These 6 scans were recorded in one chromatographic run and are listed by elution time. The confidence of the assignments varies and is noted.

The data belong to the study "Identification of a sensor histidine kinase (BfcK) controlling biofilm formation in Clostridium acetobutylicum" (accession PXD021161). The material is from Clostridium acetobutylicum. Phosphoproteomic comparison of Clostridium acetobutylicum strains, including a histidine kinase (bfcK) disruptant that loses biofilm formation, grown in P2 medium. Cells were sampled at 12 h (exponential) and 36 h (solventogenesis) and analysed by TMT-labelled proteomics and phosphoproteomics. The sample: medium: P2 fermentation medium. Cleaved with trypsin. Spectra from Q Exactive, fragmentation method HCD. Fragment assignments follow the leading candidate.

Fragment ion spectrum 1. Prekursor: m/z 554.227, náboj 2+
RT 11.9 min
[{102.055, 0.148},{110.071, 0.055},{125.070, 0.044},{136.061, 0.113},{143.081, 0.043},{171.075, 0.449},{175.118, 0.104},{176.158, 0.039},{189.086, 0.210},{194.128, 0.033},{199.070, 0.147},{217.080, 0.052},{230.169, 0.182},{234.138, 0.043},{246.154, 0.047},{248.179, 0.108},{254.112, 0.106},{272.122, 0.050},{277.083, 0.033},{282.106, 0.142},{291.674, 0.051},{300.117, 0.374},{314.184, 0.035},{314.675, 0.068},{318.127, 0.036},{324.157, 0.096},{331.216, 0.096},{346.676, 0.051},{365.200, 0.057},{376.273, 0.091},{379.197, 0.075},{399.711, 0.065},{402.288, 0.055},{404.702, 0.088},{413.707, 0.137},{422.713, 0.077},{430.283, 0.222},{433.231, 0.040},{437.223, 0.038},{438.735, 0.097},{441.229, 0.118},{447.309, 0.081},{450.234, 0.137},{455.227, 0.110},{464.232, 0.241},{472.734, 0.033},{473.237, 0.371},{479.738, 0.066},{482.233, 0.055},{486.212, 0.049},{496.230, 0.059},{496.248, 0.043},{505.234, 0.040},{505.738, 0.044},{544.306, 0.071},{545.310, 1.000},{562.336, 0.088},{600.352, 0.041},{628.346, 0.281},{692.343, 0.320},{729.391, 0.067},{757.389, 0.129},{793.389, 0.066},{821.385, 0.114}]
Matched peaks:
ion	m/z
b1 +(tmt)-T	331.216
b2 +V	430.283
b3 +D	545.310
b4 +M(ox)	692.343
b5 +E	821.385
y1-H2O	102.055
y2-H3PO4	189.086
y3-H3PO4	318.127
b4-CH4SO	628.346
b5-CH4SO	757.389
a2	402.288
a5	793.389
precursor-H3PO4 2+	505.234
intact tag	230.169
precursor-H3PO4 2+ isotope	505.738
Interpretation: (tmt)-TVDM(ox)ES(ph)T
Match confidence: weak
Close rivals: (tmt)-TVDM(ox)EST(ph) (weak)
Same sequence; the site is what is uncertain.
From protein: Alpha-S2-casein (CSN1S2, P02663)

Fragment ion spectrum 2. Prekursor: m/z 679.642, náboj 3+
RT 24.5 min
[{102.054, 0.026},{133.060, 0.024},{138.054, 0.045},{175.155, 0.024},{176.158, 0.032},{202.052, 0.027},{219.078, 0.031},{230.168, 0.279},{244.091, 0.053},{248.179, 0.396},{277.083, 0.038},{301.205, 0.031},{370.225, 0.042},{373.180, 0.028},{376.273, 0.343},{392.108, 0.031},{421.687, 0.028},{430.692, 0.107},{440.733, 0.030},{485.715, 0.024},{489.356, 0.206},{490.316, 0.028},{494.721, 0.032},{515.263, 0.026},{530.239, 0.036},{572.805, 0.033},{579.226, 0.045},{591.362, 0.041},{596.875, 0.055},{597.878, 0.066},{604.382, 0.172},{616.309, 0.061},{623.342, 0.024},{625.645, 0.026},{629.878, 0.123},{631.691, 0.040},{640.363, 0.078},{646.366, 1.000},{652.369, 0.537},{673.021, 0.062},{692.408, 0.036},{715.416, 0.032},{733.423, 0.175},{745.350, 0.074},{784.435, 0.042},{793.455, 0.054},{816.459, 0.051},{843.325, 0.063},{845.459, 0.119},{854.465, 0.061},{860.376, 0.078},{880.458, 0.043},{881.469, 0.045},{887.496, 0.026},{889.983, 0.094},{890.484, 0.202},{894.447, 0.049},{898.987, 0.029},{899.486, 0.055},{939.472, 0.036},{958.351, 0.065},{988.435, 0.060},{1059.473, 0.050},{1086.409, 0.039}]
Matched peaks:
ion	m/z
y1 +K(tmt)	376.273
y2 +I	489.356
y3 +D	604.382
y4 +E	733.423
y5 +M(ox)	880.458
y5 2+	440.733
b5	843.325
b6 +D	958.351
b7 +Q	1086.409
y4-H2O	715.416
y5-CH4SO	816.459
y6-CH4SO	887.496
b3-H3PO4	515.263
b4-H3PO4	616.309
b5-H3PO4	745.350
b6-H3PO4	860.376
b7-H3PO4	988.435
b8-H3PO4	1059.473
int(M(ox)ED)	392.108
E immonium	102.054
intact tag	230.168
y5 isotope	881.469
Interpretation: (tmt)-SES(ph)TEDQAM(ox)EDIK(tmt)
Match confidence: weak
Close rivals: (tmt)-S(ph)ESTEDQAM(ox)EDIK(tmt) (very weak); (tmt)-SEST(ph)EDQAM(ox)EDIK(tmt) (very weak)
Same sequence; the site is what is uncertain.
From protein: Alpha-S1-casein (CSN1S1, P02662)

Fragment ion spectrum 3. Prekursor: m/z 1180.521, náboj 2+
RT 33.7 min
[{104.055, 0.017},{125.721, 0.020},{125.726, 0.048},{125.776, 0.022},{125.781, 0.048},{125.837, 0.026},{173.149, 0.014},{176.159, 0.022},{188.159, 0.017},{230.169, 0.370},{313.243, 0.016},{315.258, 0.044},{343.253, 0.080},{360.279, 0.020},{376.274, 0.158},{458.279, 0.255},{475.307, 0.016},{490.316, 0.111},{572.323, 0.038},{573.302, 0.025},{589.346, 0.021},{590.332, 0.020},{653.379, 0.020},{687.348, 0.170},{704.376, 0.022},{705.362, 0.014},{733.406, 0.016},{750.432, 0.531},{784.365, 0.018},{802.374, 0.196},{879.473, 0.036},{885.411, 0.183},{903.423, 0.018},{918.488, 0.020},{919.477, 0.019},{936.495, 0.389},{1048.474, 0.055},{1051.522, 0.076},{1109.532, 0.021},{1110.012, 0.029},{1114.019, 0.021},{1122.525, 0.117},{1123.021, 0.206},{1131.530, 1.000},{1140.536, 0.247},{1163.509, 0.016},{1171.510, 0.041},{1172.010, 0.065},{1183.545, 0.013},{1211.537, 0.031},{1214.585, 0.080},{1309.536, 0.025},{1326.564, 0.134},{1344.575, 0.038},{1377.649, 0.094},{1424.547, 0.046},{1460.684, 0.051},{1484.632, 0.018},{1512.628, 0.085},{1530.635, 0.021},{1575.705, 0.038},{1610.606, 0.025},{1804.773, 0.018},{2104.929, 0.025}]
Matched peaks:
ion	m/z
y1 +K(tmt)	376.274
y2 +N	490.316
y3 +Y	653.379
y4 +P	750.432
y5 +E	879.473
y6 +G	936.495
y7 +N(deam)	1051.522
y8 +Y	1214.585
y9 +Y	1377.649
b1 +(tmt)-L	343.253
b2 +D	458.279
b3 +N	572.323
b4 +D	687.348
b5 +D	802.374
b9	1424.547
b11 +GE	1610.606
y4-NH3	733.406
y6-H2O	918.488
y6-NH3	919.477
y10-H3PO4	1460.684
y11-H3PO4	1575.705
y13-H3PO4	1804.773
b5-H2O	784.365
b6-H3PO4	885.411
b7-H3PO4	1048.474
b8-H3PO4	1211.537
b9-H3PO4	1326.564
b11-H3PO4	1512.628
a1	315.258
precursor-H3PO4 2+	1131.530
precursor-H2O 2+	1171.510
precursor-NH3 2+	1172.010
intact tag	230.169
Interpretation: (tmt)-LDNDDT(ph)YYN(deam)GEPYNK(tmt)
Match confidence: strong
Close rivals: none found
From protein: Probable serine/threonine-protein kinase CA_C1728 (CA_C1728, Q97IC2)

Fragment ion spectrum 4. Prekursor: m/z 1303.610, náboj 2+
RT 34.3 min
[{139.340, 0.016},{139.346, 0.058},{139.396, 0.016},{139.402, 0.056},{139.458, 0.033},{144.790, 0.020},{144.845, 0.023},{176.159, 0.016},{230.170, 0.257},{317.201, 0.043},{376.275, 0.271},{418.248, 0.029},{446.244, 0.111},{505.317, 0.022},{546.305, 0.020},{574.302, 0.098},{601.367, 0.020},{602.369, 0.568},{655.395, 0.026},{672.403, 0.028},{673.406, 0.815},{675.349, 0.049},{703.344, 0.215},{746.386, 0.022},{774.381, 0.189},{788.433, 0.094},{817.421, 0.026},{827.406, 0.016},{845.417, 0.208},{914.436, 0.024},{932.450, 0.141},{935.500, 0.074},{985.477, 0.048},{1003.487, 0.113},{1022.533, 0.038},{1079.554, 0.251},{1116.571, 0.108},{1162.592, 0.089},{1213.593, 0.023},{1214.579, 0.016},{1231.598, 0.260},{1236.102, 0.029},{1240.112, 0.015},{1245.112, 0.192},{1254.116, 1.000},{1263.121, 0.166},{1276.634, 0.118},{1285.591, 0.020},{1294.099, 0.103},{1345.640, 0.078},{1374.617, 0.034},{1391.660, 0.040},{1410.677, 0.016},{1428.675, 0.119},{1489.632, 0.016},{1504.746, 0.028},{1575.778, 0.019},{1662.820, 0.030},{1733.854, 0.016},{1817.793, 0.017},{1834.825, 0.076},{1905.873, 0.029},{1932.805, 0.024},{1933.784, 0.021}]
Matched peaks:
ion	m/z
y1 +K(tmt)	376.275
y2 +E	505.317
y3 +P	602.369
y4 +A	673.406
y5 +D	788.433
y6 +F	935.500
y7 +S	1022.533
y8 +G	1079.554
y10 +NT(ph)	1374.617
y11 +D	1489.632
b1 +(tmt)-S	317.201
b2 +E	446.244
b3 +Q	574.302
b4 +E	703.344
b5 +A	774.381
b6 +A	845.417
b7 +S	932.450
b8 +A	1003.487
b9 +L	1116.571
b10 +D	1231.598
b11 +N	1345.640
b16	1932.805
y4-H2O	655.395
y9-H3PO4	1162.592
y10-H3PO4	1276.634
y11-H3PO4	1391.660
y12-H3PO4	1504.746
y13-H3PO4	1575.778
y14-H3PO4	1662.820
y15-H3PO4	1733.854
b6-H2O	827.406
b7-H2O	914.436
b8-H2O	985.477
b10-H2O	1213.593
b10-NH3	1214.579
b12-H3PO4	1428.675
b16-H3PO4	1834.825
b17-H3PO4	1905.873
a2	418.248
a3	546.305
a4	675.349
a5	746.386
a6	817.421
precursor-H3PO4 2+	1254.116
precursor-H2O 2+	1294.099
intact tag	230.170
Interpretation: (tmt)-SEQEAASALDNT(ph)GSFDAPEK(tmt) with an M+1 precursor
Match confidence: very strong
Close rivals: none found
From protein: Cell division protein FtsZ (ftsZ, Q97IE9)

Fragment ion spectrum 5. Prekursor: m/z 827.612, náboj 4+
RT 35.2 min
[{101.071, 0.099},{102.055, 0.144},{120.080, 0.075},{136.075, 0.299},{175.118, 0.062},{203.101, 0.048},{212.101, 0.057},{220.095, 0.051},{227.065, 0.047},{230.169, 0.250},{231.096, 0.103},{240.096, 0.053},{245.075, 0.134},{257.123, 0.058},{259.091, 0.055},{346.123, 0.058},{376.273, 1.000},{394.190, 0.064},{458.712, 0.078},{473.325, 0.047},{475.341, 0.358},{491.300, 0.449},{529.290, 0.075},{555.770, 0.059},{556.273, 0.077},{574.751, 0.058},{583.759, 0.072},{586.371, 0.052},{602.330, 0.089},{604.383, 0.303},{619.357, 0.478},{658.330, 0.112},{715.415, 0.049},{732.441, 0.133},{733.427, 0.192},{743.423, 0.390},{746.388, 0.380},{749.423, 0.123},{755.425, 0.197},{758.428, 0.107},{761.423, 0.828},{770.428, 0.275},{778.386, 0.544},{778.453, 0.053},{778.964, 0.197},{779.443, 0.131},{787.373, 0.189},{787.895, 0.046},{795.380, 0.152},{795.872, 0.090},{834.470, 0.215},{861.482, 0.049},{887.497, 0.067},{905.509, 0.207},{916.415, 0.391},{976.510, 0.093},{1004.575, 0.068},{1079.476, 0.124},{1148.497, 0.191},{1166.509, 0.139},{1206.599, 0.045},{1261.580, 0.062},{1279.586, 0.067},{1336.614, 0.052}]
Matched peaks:
ion	m/z
y1 +K(tmt)	376.273
y2 +V	475.341
y3 +E	604.383
y4 +E	733.427
y5 +T	834.470
y6 +A	905.509
y7 +V	1004.575
b3 +(tmt)-NAN	529.290
b4 +E	658.330
b5 +E	787.373
b6 +E	916.415
b7 +Y	1079.476
b8 +S	1166.509
b9 +I	1279.586
b10 +G	1336.614
y3-H2O	586.371
y4-H2O	715.415
y6-H2O	887.497
b8-H2O	1148.497
b9-H2O	1261.580
int(EES)	346.123
E immonium	102.055
Y immonium	136.075
intact tag	230.169
Interpretation: (tmt)-NANEEEYSIGSS(ph)S(ph)EESAEVATEEVK(tmt) with an M+1 precursor
Match confidence: very weak
Close rivals: (tmt)-NANEEEYSIGS(ph)S(ph)SEESAEVATEEVK(tmt) with an M+1 precursor (very weak); (tmt)-NANEEEYSIGSS(ph)SEES(ph)AEVATEEVK(tmt) with an M+1 precursor (very weak); (tmt)-NANEEEYSIGSSS(ph)EES(ph)AEVATEEVK(tmt) with an M+1 precursor (very weak)
Same sequence; the site is what is uncertain.

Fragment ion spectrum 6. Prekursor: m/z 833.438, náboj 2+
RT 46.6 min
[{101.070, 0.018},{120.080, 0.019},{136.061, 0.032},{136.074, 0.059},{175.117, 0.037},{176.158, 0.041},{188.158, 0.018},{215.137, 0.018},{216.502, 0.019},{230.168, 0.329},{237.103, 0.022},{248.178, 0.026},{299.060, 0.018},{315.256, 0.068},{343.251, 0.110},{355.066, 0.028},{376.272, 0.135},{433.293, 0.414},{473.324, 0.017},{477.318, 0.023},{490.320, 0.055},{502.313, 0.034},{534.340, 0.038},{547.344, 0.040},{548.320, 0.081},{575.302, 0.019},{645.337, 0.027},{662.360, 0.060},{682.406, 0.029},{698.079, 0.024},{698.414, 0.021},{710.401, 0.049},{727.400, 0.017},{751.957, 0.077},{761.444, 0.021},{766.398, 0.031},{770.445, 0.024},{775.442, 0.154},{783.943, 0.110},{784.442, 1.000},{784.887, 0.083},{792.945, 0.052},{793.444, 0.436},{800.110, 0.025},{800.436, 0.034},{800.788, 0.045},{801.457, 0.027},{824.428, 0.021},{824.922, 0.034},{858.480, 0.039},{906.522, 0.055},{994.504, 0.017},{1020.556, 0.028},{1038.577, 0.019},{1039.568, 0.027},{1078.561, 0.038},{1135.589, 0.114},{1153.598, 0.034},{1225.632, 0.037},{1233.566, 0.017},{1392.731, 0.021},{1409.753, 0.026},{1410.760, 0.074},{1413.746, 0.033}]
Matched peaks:
ion	m/z
y1 +K(tmt)	376.272
y2 +G	433.293
y3 +N(deam)	548.320
y4 +N	662.360
y5 +I	775.442
b1 +(tmt)-L	343.251
b2 +F	490.320
b3 +G	547.344
b4 +Y	710.401
b8	1233.566
y4-NH3	645.337
y6-H3PO4	858.480
y8-H3PO4	1078.561
y9-H3PO4	1225.632
b5-H3PO4	793.444
b6-H3PO4	906.522
b7-H3PO4	1020.556
b8-H3PO4	1135.589
a1	315.256
a4	682.406
precursor-H3PO4 2+	784.442
precursor-H2O 2+	824.428
precursor-NH3 2+	824.922
F immonium	120.080
Y immonium	136.074
intact tag	230.168
Interpretation: (tmt)-LFGYT(ph)INN(deam)GK(tmt)
Match confidence: strong
Close rivals: none found
From protein: Stage 0 sporulation protein A homolog (spo0A, P58253)